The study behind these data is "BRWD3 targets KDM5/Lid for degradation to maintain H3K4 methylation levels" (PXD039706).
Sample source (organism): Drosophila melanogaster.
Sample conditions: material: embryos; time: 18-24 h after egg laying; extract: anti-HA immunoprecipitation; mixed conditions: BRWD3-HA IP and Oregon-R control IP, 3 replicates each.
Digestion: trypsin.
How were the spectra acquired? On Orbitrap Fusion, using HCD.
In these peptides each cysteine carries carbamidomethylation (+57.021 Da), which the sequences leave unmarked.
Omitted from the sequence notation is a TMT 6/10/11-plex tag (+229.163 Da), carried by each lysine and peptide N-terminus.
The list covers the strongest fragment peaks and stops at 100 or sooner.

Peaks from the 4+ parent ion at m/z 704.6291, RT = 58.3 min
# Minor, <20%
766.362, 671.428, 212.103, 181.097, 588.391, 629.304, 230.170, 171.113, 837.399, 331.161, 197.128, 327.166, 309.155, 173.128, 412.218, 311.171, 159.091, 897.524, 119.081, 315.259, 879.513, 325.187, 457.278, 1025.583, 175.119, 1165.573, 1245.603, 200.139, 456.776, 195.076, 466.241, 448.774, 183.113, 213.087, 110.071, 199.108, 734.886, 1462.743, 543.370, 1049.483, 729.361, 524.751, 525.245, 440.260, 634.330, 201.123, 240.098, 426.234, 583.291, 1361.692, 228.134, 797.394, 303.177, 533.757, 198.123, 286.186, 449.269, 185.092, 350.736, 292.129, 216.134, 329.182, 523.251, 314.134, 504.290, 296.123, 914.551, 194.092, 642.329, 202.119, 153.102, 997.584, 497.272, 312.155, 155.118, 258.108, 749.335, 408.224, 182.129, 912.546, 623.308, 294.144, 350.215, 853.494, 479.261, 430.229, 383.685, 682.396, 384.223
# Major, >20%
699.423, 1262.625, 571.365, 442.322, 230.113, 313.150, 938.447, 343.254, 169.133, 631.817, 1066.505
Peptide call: IVEQPTQVTQTVPVQTAHYYQR
Est. probability: 0.99
Also possible: nothing close
Chemical formula: C123[13C]4H200N33[15N]O38 | Precursor mass error: +0.2 ppm | Matched intensity: 82% | Bonds covered: 18 of 21 | Species: Drosophila melanogaster | Precursor neutral mass: 2814.487 Da | Residues whose order the peaks leave open: P5-T6, V8-Q10
Fragment matches:
- 699.423: b4+
- 1262.625: y10+
- 571.365: b3+
- 442.322: b2+
- 230.113: internal TQ
- 313.150: internal TQT-H2O
- 938.447: y7+
- 343.254: b1+
- 169.133: internal VP-CO
- 631.817: y10++
- 1066.505: y8+
- 766.362: y5+
- 671.428: a4+
- 212.103: internal TQ-H2O
- 181.097: internal PT-H2O
- 629.304: y4+
- 230.170: whole tag
- 171.113: internal PT-CO
- 837.399: y6+
- 331.161: internal TQT
- 197.128: internal VP
- 327.166: internal QPT
- 309.155: internal QPT-H2O
- 173.128: internal VT-CO
- 311.171: internal TQV-H2O
- 897.524: b6+
- 315.259: a1+
- 879.513: b6-H2O+
- 325.187: internal PVQ
- 1025.583: b7+
- 175.119: y1+
- 1165.573: y9+
- 1245.603: y10-NH3+
- 200.139: internal QV-CO
- 466.241: y3+
- 183.113: internal VT-H2O
- 110.071: H immonium
- 199.108: internal PT
- 1462.743: y12+
- 543.370: a3+
- 1049.483: y8-NH3+
- 524.751: y8-H2O++
- 525.245: y8-NH3++
- 634.330: internal PVQTAH
- 201.123: internal VT
- 240.098: internal EQ-H2O
- 426.234: internal PTQV
- 583.291: y9++
- 1361.692: y11+
- 228.134: internal QV
- 303.177: y2+
- 533.757: y8++
- 292.129: internal YQ
- 329.182: internal TQV
- 202.119: internal TQ-CO
- 997.584: a7+
- 497.272: internal PVQTA
- 258.108: internal EQ
- 749.335: y5-NH3+
- 623.308: y10-NH3++
- 430.229: internal TQVT
- 383.685: y5++
- 682.396: b4-NH3+